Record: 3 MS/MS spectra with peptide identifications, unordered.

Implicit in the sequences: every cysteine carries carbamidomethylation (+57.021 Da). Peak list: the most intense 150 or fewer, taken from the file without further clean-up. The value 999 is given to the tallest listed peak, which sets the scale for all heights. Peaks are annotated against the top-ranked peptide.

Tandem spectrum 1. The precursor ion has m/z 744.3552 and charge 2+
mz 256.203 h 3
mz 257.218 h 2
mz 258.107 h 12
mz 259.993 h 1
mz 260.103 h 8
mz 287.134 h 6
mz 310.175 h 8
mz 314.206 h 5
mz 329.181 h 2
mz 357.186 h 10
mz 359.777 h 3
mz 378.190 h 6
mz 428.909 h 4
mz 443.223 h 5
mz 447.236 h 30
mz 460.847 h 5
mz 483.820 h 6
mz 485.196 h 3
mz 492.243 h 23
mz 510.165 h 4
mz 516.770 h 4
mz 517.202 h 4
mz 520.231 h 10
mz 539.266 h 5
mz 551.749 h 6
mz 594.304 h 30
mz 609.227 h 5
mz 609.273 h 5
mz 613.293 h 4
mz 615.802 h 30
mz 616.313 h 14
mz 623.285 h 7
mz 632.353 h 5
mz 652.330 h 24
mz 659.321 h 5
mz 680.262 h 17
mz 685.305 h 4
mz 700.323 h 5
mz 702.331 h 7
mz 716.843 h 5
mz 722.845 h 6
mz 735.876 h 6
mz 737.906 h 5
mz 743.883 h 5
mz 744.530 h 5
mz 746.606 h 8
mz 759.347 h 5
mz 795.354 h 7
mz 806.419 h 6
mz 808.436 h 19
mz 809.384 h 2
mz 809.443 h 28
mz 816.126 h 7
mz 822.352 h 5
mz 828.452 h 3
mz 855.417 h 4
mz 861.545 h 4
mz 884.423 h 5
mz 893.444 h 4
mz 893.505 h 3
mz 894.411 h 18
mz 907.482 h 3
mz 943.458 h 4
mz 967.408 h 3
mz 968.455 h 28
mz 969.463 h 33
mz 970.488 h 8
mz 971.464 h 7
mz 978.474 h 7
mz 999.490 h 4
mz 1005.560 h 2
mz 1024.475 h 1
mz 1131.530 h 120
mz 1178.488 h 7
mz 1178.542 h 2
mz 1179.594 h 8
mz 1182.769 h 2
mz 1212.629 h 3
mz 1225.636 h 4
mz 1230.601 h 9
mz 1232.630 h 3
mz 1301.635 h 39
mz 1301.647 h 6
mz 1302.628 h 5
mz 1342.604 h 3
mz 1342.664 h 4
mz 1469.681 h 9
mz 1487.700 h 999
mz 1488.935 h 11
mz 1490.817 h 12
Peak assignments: y2+ 310.175, y3+ 447.236, y4+ 594.304, y5+ 808.436, y6+ 968.455, y7+ 1131.530, y8+ 1230.601, y8++ 615.802, y9+ 1301.635, b3+ 258.107, b6+ 680.262, b7+ 894.411, b9+ 1178.542, p+ 1487.700, int(YCK[+86.0368]F) 685.305, y6+ M+1 969.463, y9+ M+1 1302.628
Assignment: GEAVYCK[+86.0368]FHYK 0.90
Calculated mass: 1486.6915 Da | Mass error: +2.9 ppm | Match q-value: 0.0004 | Measured neutral mass: 1486.696 Da | Stretches of unproven order: G1-E2, Y10-K11

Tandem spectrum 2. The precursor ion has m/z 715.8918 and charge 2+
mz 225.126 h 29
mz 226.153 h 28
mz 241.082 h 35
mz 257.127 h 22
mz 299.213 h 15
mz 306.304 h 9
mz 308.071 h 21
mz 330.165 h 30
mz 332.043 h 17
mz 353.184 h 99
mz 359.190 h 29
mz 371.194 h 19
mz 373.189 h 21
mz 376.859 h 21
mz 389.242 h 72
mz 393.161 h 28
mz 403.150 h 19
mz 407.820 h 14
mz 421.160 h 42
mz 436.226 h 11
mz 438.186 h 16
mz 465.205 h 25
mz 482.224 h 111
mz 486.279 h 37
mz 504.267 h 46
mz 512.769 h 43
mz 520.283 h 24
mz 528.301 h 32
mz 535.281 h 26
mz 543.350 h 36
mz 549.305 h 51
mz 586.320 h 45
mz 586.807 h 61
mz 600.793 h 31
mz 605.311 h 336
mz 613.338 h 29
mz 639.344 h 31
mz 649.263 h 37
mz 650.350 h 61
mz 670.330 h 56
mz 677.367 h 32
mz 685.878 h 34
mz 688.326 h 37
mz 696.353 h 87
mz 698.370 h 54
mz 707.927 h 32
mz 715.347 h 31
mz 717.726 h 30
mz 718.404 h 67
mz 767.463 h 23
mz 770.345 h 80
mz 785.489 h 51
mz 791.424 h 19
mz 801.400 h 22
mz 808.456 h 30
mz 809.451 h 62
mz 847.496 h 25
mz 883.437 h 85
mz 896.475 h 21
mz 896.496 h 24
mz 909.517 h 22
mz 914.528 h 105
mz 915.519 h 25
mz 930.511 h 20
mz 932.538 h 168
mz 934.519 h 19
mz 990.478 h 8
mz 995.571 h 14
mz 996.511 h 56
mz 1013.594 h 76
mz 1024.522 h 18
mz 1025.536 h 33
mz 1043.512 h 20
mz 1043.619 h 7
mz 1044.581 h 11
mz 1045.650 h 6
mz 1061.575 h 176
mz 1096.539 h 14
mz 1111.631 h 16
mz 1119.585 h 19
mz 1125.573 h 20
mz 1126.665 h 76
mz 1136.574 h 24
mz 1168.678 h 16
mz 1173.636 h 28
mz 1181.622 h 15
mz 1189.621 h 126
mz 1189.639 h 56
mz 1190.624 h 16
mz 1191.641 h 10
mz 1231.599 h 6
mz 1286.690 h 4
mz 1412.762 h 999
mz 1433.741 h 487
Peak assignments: y3+ 389.242, y4+ 504.267, y5+ 605.311, y6+ 718.404, y7+ 932.538, y8+ 1061.575, y9+ 1189.639, y7-H2O+ 914.528, y7-NH3+ 915.519, y9-H2O++ 586.320, y9-NH3++ 586.807, b2-NH3+ 225.126, b3-NH3+ 353.184, b4-NH3+ 482.224, b5-NH3+ 696.353, b6-H2O+ 808.456, b6-NH3+ 809.451, b7-H2O+ 909.517, b8-H2O+ 1024.522, b8-NH3+ 1025.536, b8-H2O++ 512.769, int(LQE) 371.194
Assignment: QLQEK[+86.0368]LTDLEK 0.90
Calculated mass: 1429.7664 Da | Mass error: +1.8 ppm | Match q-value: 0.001 | Measured neutral mass: 1429.769 Da | Stretches of unproven order: Q1-L2, L9-K11

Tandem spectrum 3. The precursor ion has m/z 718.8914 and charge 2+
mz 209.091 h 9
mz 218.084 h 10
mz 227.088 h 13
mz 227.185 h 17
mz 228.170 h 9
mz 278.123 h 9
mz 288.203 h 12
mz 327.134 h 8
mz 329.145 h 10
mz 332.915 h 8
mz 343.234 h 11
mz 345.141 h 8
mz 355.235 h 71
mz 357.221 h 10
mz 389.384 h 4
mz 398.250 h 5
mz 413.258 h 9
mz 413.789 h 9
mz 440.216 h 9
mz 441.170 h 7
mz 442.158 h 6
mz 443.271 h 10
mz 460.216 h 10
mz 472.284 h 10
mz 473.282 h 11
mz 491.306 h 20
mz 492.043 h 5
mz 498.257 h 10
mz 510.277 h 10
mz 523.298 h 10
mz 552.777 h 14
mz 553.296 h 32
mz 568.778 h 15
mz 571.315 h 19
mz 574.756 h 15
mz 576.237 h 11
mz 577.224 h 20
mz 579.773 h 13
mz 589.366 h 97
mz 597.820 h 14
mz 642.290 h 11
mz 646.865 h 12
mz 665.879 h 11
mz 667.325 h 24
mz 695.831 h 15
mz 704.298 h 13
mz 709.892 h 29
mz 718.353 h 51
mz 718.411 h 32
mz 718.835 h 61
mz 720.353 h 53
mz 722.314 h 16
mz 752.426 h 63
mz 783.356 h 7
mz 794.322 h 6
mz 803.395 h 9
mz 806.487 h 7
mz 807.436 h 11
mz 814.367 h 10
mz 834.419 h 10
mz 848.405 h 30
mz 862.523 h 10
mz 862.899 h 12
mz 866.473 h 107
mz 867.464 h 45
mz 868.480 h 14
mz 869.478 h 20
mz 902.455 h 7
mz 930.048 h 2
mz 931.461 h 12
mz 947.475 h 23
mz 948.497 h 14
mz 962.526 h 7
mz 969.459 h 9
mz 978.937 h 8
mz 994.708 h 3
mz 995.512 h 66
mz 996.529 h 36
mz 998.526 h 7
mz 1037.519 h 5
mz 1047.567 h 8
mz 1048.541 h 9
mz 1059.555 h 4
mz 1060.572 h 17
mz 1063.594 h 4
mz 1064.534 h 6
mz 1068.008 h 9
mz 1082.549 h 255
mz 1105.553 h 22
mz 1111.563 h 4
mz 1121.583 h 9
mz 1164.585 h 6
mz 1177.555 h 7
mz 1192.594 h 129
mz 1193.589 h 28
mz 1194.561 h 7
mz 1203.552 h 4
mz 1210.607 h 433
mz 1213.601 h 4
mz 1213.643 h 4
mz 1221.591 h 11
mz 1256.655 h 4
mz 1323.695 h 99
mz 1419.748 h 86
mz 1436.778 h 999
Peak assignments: y4+ 589.366, y5+ 752.426, y6+ 866.473, y7+ 995.512, y7++ 498.257, y8+ 1082.549, y9+ 1210.607, y10+ 1323.695, b3+ 355.235, b5+ 571.315, b7+ 848.405, b8+ 947.475, b9+ 1048.541, y3-H2O+ 472.284, y8-H2O+ 1064.534, y9-H2O+ 1192.594, b5-H2O+ 553.296, p-H2O++ 709.892, p+ 1436.778, int(QSE) 345.141, y9-H2O+ M+1 1193.589
Assignment: LLQSENYVTK[+86.0368]R 0.90
Calculated mass: 1435.7671 Da | Mass error: +0.8 ppm | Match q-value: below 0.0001 | Measured neutral mass: 1435.768 Da | Stretches of unproven order: K10-R11

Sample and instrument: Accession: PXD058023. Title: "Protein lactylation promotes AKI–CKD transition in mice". Sample organism: Mus musculus. The protease used was trypsin. Data were collected on timsTOF Pro. Processing: isotope clusters collapsed and converted to charge 1; other peaks left as measured.